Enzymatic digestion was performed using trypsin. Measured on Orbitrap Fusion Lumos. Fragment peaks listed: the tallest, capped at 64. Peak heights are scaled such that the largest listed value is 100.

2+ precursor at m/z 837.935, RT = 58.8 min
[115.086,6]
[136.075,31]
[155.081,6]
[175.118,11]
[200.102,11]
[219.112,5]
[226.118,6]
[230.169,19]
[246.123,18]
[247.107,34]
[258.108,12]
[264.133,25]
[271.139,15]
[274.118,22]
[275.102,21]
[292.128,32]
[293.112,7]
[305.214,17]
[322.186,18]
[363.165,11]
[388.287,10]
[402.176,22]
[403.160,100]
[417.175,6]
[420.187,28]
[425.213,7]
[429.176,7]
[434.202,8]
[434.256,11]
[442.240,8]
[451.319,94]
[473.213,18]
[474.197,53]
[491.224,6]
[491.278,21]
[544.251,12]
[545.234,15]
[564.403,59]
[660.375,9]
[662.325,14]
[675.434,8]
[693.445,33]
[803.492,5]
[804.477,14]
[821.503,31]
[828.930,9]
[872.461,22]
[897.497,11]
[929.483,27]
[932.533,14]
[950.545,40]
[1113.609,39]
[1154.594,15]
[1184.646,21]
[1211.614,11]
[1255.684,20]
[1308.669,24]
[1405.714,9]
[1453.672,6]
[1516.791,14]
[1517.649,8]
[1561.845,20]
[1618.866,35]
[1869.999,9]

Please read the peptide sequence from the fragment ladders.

With a charge of 2+, the precursor at m/z 837.935 amounts to 1673.855 Da as a neutral molecule.

y series, C-terminal end first, starting from the mass of water plus a proton (19.018):
y1 451.319: +432.301 = K(+304.21)
y2 564.403: +113.084 = L/I
y3 693.445: +129.042 = E
y4 821.503: +128.058 = Q
y5 950.545: +129.042 = E
y6 1113.609: +163.064 = Y
y7 1184.646: +71.037 = A
y8 1255.684: +71.038 = A
Taking the last y ion from MH+ leaves 419.18 = a stretch of undetermined residues

Reading from the N-terminal end, the b series starts at a proton (1.007):
b2 292.128: +291.121 = tentatively Q + Y, order unknown
b3 420.187: +128.059 = Q
b4 491.224: +71.037 = A

Result: (291.121 Da)QAAYEQELK[+304.2071], incomplete where a mass is shown. L stands for leucine or isoleucine, which have the same mass.

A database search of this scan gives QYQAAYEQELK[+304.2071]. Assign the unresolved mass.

The gap of 291.121 is QY, calculated 291.122.
Its calculated mass is 1673.859 Da, and the precursor gives 1673.855.

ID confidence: high, 99%
Fragment matches: imm. Y (136.075) | internal QA (200.102) | internal EQ (258.108) | a2 (264.133) | internal QAA (271.139) | b2-H2O (274.118) | b2-NH3 (275.102) | b2 (292.128) | internal YE (293.112) | whole tag (305.214) | internal YQA (363.165) | b3-H2O (402.176) | b3-NH3 (403.160) | b3 (420.187) | internal YQAA (434.202) | y1 (451.319) | b4-H2O (473.213) | b4-NH3 (474.197) | b4 (491.224) | b5-H2O (544.251) | b5-NH3 (545.234) | y2 (564.403) | y3-H2O (675.434) | y3 (693.445) | y4-H2O (803.492) | y4-NH3 (804.477) | y4 (821.503) | parent-H2O^2 (828.930) | y5-H2O (932.533) | y5 (950.545) | y6 (1113.609) | y7 (1184.646) | y8 (1255.684)